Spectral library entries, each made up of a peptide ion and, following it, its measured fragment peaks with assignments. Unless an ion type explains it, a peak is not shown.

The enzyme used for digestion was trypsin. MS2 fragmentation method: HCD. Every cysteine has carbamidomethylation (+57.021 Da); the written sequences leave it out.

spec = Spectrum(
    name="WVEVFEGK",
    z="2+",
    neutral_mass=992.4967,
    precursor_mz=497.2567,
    mz_values=[120.081,129.103,130.087,147.113,159.092,201.123,204.134,229.119,247.143,258.161,277.118,286.156,315.165,333.177,480.246,488.746,505.230,579.313,690.347,708.359],
    intensity_values=[48,35,23,39,82,19,50,15,5,100,12,18,14,27,35,7,5,33,35,98],
    ann=["imm F","y(1)-H2O","y(1)-NH3","y(1)","imm W","int VE-CO","y(2)","int VE","int VF","a(2)","int FE","b(2)","y(3)-H2O","y(3)","y(4)","precursor-NH3(2+)","int EVFE","y(5)","y(6)-H2O","y(6)"]
)
Confidence in the match: 0.99

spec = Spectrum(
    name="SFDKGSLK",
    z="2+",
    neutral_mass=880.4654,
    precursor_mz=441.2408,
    mz_values=[120.081,129.102,130.086,147.113,207.113,235.108,244.129,260.195,263.102,301.151,324.190,347.227,350.135,386.240,388.184,388.716,397.724,404.250,432.234,514.331,517.238,532.346,535.251,604.269,622.279,629.361,647.373,707.368,717.354,735.366,794.439],
    intensity_values=[10,28,18,23,100,14,4,3,2,1,5,1,4,5,1,1,20,16,5,1,1,16,2,3,6,8,67,4,4,5,6],
    ann=["imm F","y(1)-H2O","y(1)-NH3","y(1)","a(2)","b(2)","int DK","y(2)","int FD","int DKG","y(6)(2+)","y(3)","b(3)","y(4)-H2O","int DKGS","y(7)-H2O(2+)","y(7)(2+)","y(4)","precursor-H2O(2+)","y(5)-H2O","b(5)-H2O","y(5)","b(5)","b(6)-H2O","b(6)","y(6)-H2O","y(6)","a(7)","b(7)-H2O","b(7)","y(7)"]
)
Confidence in the match: 0.99

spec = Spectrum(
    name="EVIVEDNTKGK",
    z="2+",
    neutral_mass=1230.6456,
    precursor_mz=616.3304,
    mz_values=[129.102,147.113,185.164,201.123,204.134,211.107,213.160,229.118,230.148,324.191,332.229,342.202,344.143,396.198,423.260,445.730,460.166,502.273,547.319,551.808,607.326,662.345,773.378,791.388,872.446,890.458,1003.537],
    intensity_values=[37,10,37,71,11,17,23,75,3,23,3,23,3,3,4,15,3,21,11,4,30,28,14,93,4,100,55],
    ann=["y(1)-H2O","y(1)","int VI-CO","a(2)","y(2)","b(2)-H2O","int VI","b(2)","int TK","b(3)-H2O","y(3)","b(3)","int VED","y(7)(2+)","b(4)-H2O","y(8)(2+)","int EDNT","y(9)(2+)","y(5)","y(10)(2+)","precursor-H2O(2+)","y(6)","y(7)-H2O","y(7)","y(8)-H2O","y(8)","y(9)"]
)
Confidence in the match: 0.99

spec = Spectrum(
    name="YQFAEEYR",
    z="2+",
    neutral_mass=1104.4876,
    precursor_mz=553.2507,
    mz_values=[120.080,136.075,158.092,175.119,275.101,292.129,338.180,462.713,467.224,596.267,667.301,797.346,814.371,925.403,942.428],
    intensity_values=[5,80,2,6,12,24,14,13,8,9,22,2,100,16,6],
    ann=["imm F","imm Y","y(1)-NH3","y(1)","b(2)-NH3","b(2)","y(2)","y(7)-H2O(2+)","y(3)","y(4)","y(5)","y(6)-NH3","y(6)","y(7)-NH3","y(7)"]
)
Confidence in the match: 0.99

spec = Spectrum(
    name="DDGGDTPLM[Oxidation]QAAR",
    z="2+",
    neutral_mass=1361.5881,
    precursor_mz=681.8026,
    mz_values=[175.119,231.061,246.156,317.193,345.102,401.715,445.250,460.130,543.170,561.178,592.287,738.426,802.424,839.471,903.466],
    intensity_values=[42,18,13,11,11,26,13,10,10,12,14,72,100,14,39],
    ann=["y(1)","b(2)","y(2)","y(3)","b(4)","y(7)(2+)","y(4)","b(5)","b(6)-H2O","b(6)","y(5)","y(7)-CH4SO","y(7)","y(8)-CH4SO","y(8)"]
)
Confidence in the match: 0.99

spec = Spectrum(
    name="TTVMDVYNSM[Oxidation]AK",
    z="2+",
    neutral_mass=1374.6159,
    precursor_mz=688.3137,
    mz_values=[129.102,130.086,136.076,147.113,175.107,185.092,201.123,203.102,203.122,218.150,231.116,247.077,284.160,302.171,346.142,365.184,388.218,447.189,452.216,502.260,530.227,548.241,566.262,647.312,665.325,729.323,764.392,828.389,879.419,943.419,1010.460,1074.456,1109.524,1173.532],
    intensity_values=[14,26,10,8,39,80,12,54,20,4,9,3,100,23,23,4,4,3,20,9,5,5,26,4,34,63,17,32,48,73,55,85,23,27],
    ann=["y(1)-H2O","y(1)-NH3","imm Y","y(1)","a(2)","b(2)-H2O","y(2)-NH3","b(2)","int VM-CO","y(2)","int VM","int MD","b(3)-H2O","b(3)","int VMD","y(3)","y(4)-CH4SO","int TVMD","y(4)","y(5)-CH4SO","b(5)-H2O","b(5)","y(5)","b(6)","y(6)-CH4SO","y(6)","y(7)-CH4SO","y(7)","y(8)-CH4SO","y(8)","y(9)-CH4SO","y(9)","y(10)-CH4SO","y(10)"]
)
Confidence in the match: 0.99